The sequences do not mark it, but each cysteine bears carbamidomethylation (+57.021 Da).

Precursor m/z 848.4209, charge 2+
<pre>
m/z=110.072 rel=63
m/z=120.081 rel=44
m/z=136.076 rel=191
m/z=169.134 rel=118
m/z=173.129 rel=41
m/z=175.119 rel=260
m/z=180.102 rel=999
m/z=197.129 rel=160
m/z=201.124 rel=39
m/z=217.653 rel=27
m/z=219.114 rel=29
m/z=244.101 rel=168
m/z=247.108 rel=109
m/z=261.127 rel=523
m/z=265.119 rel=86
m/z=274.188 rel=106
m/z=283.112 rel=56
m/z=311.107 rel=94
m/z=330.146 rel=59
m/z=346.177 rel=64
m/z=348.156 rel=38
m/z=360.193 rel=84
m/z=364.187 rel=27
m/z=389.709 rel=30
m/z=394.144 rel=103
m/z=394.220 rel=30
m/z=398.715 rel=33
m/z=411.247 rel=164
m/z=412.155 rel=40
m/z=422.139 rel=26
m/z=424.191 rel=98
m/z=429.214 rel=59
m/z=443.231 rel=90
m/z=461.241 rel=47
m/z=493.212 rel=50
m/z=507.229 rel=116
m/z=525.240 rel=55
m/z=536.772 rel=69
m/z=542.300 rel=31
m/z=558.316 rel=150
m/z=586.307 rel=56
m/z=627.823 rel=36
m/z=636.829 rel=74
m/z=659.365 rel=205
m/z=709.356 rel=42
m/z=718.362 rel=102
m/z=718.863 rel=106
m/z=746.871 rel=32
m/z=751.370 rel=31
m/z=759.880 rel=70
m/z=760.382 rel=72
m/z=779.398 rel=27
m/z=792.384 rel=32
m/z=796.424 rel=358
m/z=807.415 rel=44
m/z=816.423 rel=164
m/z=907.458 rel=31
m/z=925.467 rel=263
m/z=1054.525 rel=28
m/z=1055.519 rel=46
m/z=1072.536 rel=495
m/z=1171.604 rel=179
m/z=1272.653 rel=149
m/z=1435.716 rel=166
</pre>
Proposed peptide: IM[Oxidation]YTVFEHTFHVR
Confidence: 99%
PTMs: oxidation on M2; Calculated mass: 1694.8239 Da; Precursor mass error: +2.0 ppm; Explained intensity: 73%; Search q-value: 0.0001; From protein: Glycine--tRNA ligase (GARS1, P41250); Residues: 584-596; Measured neutral mass: 1694.827 Da; Order not fixed by the main ion series: I1-M2
Peak assignments: 110.072 imm. H, 120.081 imm. F, 136.076 imm. Y, 173.129 int(TV-CO), 175.119 y1, 197.129 b2-CH4SO, 201.124 int(TV), 247.108 int(YT-H2O), 261.127 b2, 265.119 int(YT), 274.188 y2, 283.112 int(M[Oxidation]Y-CO), 311.107 int(M[Oxidation]Y), 346.177 int(YTV-H2O), 360.193 b3-CH4SO, 364.187 int(YTV), 389.709 y6-H2O 2+, 394.144 int(M[Oxidation]YT-H2O), 394.220 y3-NH3, 398.715 y6 2+, 411.247 y3, 412.155 int(M[Oxidation]YT), 424.191 b3, 461.241 b4-CH4SO, 507.229 b4-H2O, 525.240 b4, 536.772 y8 2+, 558.316 y4, 586.307 y9 2+, 627.823 y10-H2O 2+, 636.829 y10 2+, 659.365 y5, 709.356 y11-H2O 2+, 718.362 y11 2+, 718.863 y11 2+ iso1, 779.398 y6-NH3, 796.424 y6, 816.423 precursor-CH4SO 2+, 907.458 y7-H2O, 925.467 y7, 1054.525 y8-H2O, 1072.536 y8, 1171.604 y9, 1272.653 y10, 1435.716 y11

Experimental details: Derived from Homo sapiens. Sample details: strain: U2OS; material: cells; treatment: MG132 (proteasome inhibitor); dose: 10 µM; time: 4 h; medium: DMEM with 10% fetal bovine serum; extract: diGly (K-ε-GG) antibody enrichment; fraction: pool P2. Enzymatic digestion was performed using trypsin. These are HCD spectra acquired on Q Exactive.